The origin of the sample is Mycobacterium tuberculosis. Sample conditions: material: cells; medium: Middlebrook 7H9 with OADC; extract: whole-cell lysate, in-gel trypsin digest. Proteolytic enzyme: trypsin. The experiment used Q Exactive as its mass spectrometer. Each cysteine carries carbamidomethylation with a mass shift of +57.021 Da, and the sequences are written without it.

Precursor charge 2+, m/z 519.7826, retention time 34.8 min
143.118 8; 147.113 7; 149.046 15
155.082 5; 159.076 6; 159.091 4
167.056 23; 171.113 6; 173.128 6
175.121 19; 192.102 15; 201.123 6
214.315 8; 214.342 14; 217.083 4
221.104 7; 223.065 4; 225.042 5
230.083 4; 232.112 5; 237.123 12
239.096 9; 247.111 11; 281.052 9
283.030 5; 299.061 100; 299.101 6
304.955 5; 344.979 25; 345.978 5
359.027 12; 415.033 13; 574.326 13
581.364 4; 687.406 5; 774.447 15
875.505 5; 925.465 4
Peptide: YTSLGTLQR
Assignment confidence: 99%
Could also be: none
Modifications: none
Precursor mass error: +0.1 ppm
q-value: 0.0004
From protein: Phenolphthiocerol/phthiocerol polyketide synthase subunit A (ppsA, P9WQE7)
Location: 922-930
Protein's organism: Mycobacterium tuberculosis
Residues whose order the peaks leave open: G5-Q8
Peaks accounted for:
y1: 175.12
y5: 574.33
y6: 687.41
y7: 774.45
y8: 875.51
b2-H2O: 247.11
a2: 237.12